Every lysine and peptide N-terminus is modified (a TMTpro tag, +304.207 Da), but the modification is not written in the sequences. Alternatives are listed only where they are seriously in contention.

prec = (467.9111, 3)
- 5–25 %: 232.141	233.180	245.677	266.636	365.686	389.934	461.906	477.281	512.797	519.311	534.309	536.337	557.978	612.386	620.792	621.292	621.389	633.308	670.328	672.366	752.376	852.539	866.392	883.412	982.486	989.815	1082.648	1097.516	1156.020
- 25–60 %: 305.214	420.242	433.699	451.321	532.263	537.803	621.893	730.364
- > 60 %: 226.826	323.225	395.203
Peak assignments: 232.141 is y2, 266.636 is y4++, 305.214 is whole tag, 365.686 is y6++, 395.203 is y3, 420.242 is b1, 433.699 is y7-NH3++, 461.906 is precursor-H2O+++, 519.311 is b2, 532.263 is y4, 633.308 is y5, 672.366 is b3, 730.364 is y6, 866.392 is y7-NH3, 883.412 is y7, 982.486 is y8
Rank 1: DVH[Oxidation]PTHYGR
P(correct): 0.90
Modifications: oxidation on H3
Error: -0.5 ppm
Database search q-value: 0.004
Protein's organism: Bdellovibrio bacteriovorus
Order taken from the database: G8-R9

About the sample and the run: Protein digestion was performed with trypsin. The data come from Orbitrap Fusion Lumos.